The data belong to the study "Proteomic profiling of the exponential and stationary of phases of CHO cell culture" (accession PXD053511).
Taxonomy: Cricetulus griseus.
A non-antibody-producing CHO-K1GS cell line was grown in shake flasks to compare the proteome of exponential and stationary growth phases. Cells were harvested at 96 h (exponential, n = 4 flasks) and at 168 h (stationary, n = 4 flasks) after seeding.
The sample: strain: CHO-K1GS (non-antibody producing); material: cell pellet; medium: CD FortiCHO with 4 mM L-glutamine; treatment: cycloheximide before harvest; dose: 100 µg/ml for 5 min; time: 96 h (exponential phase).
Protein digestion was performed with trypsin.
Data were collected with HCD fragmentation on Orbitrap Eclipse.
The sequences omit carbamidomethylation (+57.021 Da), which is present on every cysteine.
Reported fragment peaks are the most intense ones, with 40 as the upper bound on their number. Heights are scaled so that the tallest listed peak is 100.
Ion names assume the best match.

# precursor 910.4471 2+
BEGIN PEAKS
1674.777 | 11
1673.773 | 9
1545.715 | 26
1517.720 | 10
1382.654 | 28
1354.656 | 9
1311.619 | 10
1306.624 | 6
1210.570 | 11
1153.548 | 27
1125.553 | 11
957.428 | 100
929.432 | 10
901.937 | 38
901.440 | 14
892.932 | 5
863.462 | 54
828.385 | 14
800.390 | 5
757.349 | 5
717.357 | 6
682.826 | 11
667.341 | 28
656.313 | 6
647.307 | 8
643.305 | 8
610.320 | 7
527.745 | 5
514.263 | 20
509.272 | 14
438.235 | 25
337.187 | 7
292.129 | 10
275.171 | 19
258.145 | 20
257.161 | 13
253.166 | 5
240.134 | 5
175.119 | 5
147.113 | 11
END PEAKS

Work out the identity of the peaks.
y1	147.113
b2-NH3	253.166
y2-H2O	257.161
y2-NH3	258.145
y2	275.171
internal YQ	292.129
y3	438.235
y4	509.272
b4	514.263
b9^2	527.745
y5	610.320
b5	643.305
b12-H2O^2	647.307
b12^2	656.313
y6	667.341
b13-H2O^2	682.826
b6	757.349
a7	800.390
b7	828.385
y8	863.462
p-H2O^2	901.440
p-NH3^2	901.937
a8	929.432
b8	957.428
a10	1125.553
b10	1153.548
b11	1210.570
y12	1306.624
b12	1311.619
a13	1354.656
b13	1382.654
a14	1517.720
b14	1545.715
b15	1673.773
b15 iso1	1674.777

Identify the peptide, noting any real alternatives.
LREDENAEPVGTAYQK
Posterior probability: 99%

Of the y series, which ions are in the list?
y1, y2, y3, y4, y5, y6, y8 and y12.

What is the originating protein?
Drebrin (H671_3g8828, A0A061IAS8), residues 592 to 607 (other genes whose proteins hold it: 2).

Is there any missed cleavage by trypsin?
After R2; 1 in total.

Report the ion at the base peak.
The peak at m/z 957.428 is the ion b8, which here means the first 8 residues (LREDENAE), charge 1+.